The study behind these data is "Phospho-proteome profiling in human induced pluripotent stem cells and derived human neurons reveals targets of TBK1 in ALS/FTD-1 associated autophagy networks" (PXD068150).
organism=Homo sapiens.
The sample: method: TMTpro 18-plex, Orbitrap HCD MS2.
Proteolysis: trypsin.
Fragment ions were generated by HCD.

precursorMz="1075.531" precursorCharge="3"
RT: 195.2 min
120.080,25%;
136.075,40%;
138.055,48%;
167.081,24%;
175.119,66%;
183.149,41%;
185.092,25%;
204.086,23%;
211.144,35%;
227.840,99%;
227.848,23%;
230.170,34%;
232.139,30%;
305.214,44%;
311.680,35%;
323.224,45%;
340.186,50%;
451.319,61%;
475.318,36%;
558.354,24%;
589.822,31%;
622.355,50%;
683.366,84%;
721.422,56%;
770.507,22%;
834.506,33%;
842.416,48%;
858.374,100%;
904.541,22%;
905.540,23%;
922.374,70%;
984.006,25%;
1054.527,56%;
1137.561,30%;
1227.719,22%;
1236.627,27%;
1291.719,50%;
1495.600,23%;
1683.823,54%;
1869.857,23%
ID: [+304.2071]-GIM[+15.9949]VLAGDTLPIEVYC[+57.0215]HLPVM[+15.9949]C[+57.0215]EDR
Chance of being right: 0.90
Intensity explained: 44%
Backbone bonds with an ion: 9 of 24
Source protein: H/ACA ribonucleoprotein complex subunit 2 (NHP2, Q9NX24)
Residues: 77-101
Organism: Homo sapiens
Order taken from the database: G1-I2, G7-L10, P11-V14, Y15-L18, P19-D24
Peak annotations: 136.075 is imm. Y, 175.119 is y1, 305.214 is whole tag, 340.186 is internal-PIE, 475.318 is b2, 558.354 is b3-CH4SO, 622.355 is b3, 721.422 is b4, 770.507 is b5-CH4SO, 834.506 is b5, 858.374 is y7-CH4SO, 905.540 is b6, 922.374 is y7, 1227.719 is b10-CH4SO, 1291.719 is b10, 1495.600 is y11, 1869.857 is y15-CH4SO